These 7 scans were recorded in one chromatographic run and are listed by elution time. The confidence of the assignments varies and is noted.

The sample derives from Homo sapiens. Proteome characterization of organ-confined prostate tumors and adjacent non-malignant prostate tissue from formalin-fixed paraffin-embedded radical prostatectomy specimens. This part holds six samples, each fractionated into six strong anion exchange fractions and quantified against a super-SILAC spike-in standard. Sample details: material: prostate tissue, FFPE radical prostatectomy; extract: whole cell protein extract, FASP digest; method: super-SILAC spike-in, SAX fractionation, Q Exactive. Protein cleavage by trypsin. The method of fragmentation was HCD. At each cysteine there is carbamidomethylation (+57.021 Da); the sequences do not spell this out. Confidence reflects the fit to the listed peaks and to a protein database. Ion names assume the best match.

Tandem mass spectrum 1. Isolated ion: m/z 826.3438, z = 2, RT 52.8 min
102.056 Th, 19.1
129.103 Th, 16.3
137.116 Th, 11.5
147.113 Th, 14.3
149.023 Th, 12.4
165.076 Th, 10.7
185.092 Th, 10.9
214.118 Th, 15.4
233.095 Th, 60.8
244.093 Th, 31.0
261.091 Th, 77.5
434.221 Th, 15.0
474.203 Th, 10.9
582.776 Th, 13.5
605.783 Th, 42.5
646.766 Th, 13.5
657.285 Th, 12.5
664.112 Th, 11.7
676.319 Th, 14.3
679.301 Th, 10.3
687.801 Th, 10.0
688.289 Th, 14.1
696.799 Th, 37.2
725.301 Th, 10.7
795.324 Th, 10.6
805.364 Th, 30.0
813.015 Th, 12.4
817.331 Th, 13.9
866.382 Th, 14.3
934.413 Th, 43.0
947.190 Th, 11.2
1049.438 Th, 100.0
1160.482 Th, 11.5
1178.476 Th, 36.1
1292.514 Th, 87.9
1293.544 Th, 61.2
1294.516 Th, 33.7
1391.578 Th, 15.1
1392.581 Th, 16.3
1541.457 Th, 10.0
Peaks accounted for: 147.11 [y1]; 434.22 [y4]; 676.32 [y6]; 805.36 [y7]; 934.41 [y8]; 1049.44 [y9]; 1178.48 [y10]; 1292.51 [y11]; 646.77 [y11 2+]; 1391.58 [y12]; 261.09 [b2]; 474.20 [b4]; 129.10 [y1-H2O]; 1160.48 [y10-H2O]; 102.06 [a1]; 233.10 [a2]; 817.33 [precursor-H2O 2+]; 214.12 [VN internal]; 244.09 [NE internal]; 1392.58 [y12 M+1]
Proposed peptides:
1) Q(deam)MVNEDEENQDTAK, near certain, 99%
Formula: C64H102N18O31S | Mass error: +3.1 ppm | Backbone bonds with an ion: 9 of 13 | Source protein: Nexilin (NEXN, Q0ZGT2)

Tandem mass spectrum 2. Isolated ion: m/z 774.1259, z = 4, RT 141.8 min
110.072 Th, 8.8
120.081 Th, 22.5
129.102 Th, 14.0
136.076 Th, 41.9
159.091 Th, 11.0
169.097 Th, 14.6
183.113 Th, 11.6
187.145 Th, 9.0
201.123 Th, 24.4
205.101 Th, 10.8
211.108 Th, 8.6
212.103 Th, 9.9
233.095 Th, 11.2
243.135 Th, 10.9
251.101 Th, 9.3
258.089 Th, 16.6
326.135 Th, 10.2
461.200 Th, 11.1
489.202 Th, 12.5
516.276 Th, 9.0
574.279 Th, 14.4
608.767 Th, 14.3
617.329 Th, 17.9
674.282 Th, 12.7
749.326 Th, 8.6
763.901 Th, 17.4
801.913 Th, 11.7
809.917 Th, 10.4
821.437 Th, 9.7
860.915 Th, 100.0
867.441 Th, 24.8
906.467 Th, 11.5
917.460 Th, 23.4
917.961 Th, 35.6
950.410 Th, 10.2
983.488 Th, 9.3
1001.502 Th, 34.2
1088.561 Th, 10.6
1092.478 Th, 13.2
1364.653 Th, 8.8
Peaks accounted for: 516.28 [y6]; 617.33 [y7]; 1088.56 [y11]; 1364.65 [y13]; 860.92 [y16 2+]; 574.28 [y16 3+]; 917.46 [y17 2+]; 1001.50 [y19 2+]; 749.33 [b6]; 1092.48 [b9]; 129.10 [y1-H2O]; 211.11 [b2-H2O]; 326.14 [b3-H2O]; 489.20 [b4-H2O]; 201.12 [a2]; 169.10 [PA internal]; 212.10 [NP internal]; 243.14 [LE internal]; 258.09 [PC internal]; 120.08 [F immonium]; 136.08 [Y immonium]; 917.96 [y17 2+ M+1]
Proposed peptides:
1) EVDYLETQNPALPCVEFDEKVTGGPGTK, very likely, 90%
Formula: C135H209N33O48S | Mass error: +3.1 ppm | Backbone bonds with an ion: 8 of 27 | Source protein: Olfactomedin-like protein 3 (OLFML3, Q9NRN5)

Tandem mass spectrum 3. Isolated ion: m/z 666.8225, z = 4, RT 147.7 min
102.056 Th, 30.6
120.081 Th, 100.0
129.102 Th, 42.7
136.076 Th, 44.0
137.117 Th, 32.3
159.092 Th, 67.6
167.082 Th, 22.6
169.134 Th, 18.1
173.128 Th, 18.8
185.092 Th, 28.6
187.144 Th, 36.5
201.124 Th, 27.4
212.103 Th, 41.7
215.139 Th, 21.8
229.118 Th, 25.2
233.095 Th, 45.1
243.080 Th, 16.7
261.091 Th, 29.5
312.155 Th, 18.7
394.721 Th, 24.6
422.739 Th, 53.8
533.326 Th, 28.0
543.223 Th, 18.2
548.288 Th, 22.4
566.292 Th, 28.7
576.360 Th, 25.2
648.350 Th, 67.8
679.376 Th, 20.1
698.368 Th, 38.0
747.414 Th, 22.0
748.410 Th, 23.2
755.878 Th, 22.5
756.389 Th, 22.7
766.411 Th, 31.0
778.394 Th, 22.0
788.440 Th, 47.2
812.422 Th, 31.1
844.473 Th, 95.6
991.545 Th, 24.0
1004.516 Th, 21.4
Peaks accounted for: 533.33 [y4]; 648.35 [y5]; 747.41 [y6]; 844.47 [y7]; 422.74 [y7 2+]; 991.55 [y8]; 778.39 [y19 3+]; 261.09 [b2]; 543.22 [b5]; 129.10 [y1-H2O]; 243.08 [b2-H2O]; 102.06 [a1]; 233.10 [a2]; 212.10 [PN internal]; 312.16 [PVD internal]; 698.37 [PVDVMR internal]; 120.08 [F immonium]; 159.09 [W immonium]
Proposed peptides:
1) EMAPNMAEWDQKELFPVDVMRK, very likely, 90%
Formula: C117H182N30O35S3 | Mass error: +2.4 ppm | Backbone bonds with an ion: 8 of 21 | Source protein: Isobutyryl-CoA dehydrogenase, mitochondrial (ACAD8, Q9UKU7)

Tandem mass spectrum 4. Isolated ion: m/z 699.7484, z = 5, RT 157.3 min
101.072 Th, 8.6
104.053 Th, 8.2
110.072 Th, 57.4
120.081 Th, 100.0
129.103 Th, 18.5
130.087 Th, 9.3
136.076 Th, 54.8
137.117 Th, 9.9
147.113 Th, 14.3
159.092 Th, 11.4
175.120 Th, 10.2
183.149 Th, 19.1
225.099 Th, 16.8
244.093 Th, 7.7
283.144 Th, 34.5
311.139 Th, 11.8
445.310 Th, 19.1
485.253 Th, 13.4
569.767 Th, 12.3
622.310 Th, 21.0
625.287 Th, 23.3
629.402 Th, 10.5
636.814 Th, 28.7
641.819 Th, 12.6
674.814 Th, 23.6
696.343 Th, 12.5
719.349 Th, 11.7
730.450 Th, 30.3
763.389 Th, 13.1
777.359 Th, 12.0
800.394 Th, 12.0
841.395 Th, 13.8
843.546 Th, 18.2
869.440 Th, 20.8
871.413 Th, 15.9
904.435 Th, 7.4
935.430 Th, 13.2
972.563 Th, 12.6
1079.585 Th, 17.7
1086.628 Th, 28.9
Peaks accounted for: 147.11 [y1]; 869.44 [y7]; 1079.59 [y9]; 225.10 [b2]; 485.25 [b4]; 622.31 [b5]; 719.35 [b6]; 625.29 [b11 2+]; 674.81 [b12 2+]; 129.10 [y1-H2O]; 130.09 [y1-NH3]; 101.07 [Q immonium]; 104.05 [M immonium]; 110.07 [H immonium]; 120.08 [F immonium]; 136.08 [Y immonium]
Proposed peptides:
1) HSLFHPEDTGQVFQVSHSFPHPLYDMSLLK isolated at M+1, very likely, 90%
Formula: C161H233N41O45S | Backbone bonds with an ion: 9 of 29 | Source protein: Prostate-specific antigen (KLK3, P07288)

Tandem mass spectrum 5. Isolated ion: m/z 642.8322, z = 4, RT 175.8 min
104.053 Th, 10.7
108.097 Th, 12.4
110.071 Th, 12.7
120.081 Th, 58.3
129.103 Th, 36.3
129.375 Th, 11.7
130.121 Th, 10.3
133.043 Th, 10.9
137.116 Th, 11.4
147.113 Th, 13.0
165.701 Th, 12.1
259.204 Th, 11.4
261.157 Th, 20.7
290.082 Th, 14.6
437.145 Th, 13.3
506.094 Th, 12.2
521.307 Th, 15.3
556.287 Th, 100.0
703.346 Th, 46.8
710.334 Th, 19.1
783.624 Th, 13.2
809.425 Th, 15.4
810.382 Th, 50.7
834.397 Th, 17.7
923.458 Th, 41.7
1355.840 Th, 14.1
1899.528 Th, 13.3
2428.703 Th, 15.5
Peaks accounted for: 147.11 [y1]; 261.16 [y2]; 521.31 [y4]; 810.38 [y6]; 923.46 [y7]; 556.29 [b5]; 703.35 [b6]; 834.40 [b7]; 710.33 [b13 2+]; 129.10 [y1-H2O]; 290.08 [CE internal]; 104.05 [M immonium]; 120.08 [F immonium]; 133.04 [C(cam) immonium]
Proposed peptides:
1) RIGNN(deam)FMDGLKDGIILCEFINK, toss-up, 55%
2) RIGN(deam)NFMDGLKDGIILCEFINK, long shot, 35%
Source protein: Calponin-1 (CNN1, P51911)

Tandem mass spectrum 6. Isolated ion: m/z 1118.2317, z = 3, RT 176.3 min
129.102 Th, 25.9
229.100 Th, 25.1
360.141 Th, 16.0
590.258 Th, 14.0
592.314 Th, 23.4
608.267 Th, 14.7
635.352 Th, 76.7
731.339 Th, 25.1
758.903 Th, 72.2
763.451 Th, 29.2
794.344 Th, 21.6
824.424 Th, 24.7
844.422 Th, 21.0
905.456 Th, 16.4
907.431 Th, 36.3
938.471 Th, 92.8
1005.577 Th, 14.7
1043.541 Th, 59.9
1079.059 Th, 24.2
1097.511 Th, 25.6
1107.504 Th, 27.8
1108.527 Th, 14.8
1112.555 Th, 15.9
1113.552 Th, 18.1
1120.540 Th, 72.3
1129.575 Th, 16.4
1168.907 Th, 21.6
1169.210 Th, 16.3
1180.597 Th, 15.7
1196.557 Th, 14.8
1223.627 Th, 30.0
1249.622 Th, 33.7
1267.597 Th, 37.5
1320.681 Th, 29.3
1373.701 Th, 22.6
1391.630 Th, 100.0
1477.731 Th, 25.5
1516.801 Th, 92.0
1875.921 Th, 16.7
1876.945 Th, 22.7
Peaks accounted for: 635.35 [y5]; 763.45 [y6]; 1005.58 [y8]; 1320.68 [y11]; 1516.80 [y13]; 758.90 [y13 2+]; 824.42 [y14 2+]; 1875.92 [y16]; 938.47 [y16 2+]; 1043.54 [y18 2+]; 1079.06 [y19 2+]; 1129.58 [y20 2+]; 1223.63 [y22 2+]; 608.27 [b5]; 794.34 [b6]; 907.43 [b7]; 1196.56 [b10]; 1267.60 [b11]; 1477.73 [b13]; 590.26 [b5-H2O]; 1108.53 [b20-NH3 2+]; 1112.56 [precursor-NH3 3+]; 229.10 [PM internal]; 360.14 [PMM internal]
Proposed peptides:
1) NDKSYWLSTTAPLPMMPVAEDEIKPYISR, near certain, 99%
Formula: C151H234N36O46S2 | Mass error: +6.4 ppm | Backbone bonds with an ion: 13 of 28 | Source protein: Collagen alpha-2(IV) chain (COL4A2, P08572)

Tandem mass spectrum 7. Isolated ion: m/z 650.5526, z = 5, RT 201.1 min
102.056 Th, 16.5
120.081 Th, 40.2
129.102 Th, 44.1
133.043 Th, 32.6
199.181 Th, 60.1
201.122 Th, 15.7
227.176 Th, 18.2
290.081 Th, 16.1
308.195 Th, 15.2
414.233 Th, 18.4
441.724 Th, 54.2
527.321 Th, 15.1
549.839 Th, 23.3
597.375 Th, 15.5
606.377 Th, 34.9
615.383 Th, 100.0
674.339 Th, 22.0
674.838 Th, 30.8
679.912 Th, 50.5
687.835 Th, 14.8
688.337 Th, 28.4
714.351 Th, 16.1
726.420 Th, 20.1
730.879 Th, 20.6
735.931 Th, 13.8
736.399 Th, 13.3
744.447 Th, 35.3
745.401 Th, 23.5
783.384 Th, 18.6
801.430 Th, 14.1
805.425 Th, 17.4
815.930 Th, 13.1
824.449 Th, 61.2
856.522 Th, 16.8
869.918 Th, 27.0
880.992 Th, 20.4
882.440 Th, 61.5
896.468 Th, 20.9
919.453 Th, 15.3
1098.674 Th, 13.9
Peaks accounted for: 615.38 [y6]; 308.20 [y6 2+]; 856.52 [y8]; 1098.67 [y10]; 549.84 [y10 2+]; 606.38 [y11 2+]; 679.91 [y12 2+]; 824.45 [y14 2+]; 880.99 [y15 2+]; 688.34 [b13 2+]; 801.43 [b15 2+]; 129.10 [y1-H2O]; 597.38 [y6-H2O]; 726.42 [y7-NH3]; 815.93 [y14-NH3 2+]; 199.18 [II-CO internal]; 227.18 [II internal]; 290.08 [CE internal]; 414.23 [DGLK internal]; 102.06 [E immonium]; 120.08 [F immonium]; 133.04 [C(cam) immonium]
Proposed peptides:
1) IGNNFMDGLKDGIILCEFINKLQPGSVKK, very likely, 90%
Formula: C145H238N38O42S2 | Mass error: +5.2 ppm | Backbone bonds with an ion: 8 of 28 | Source protein: Calponin-1 (CNN1, P51911)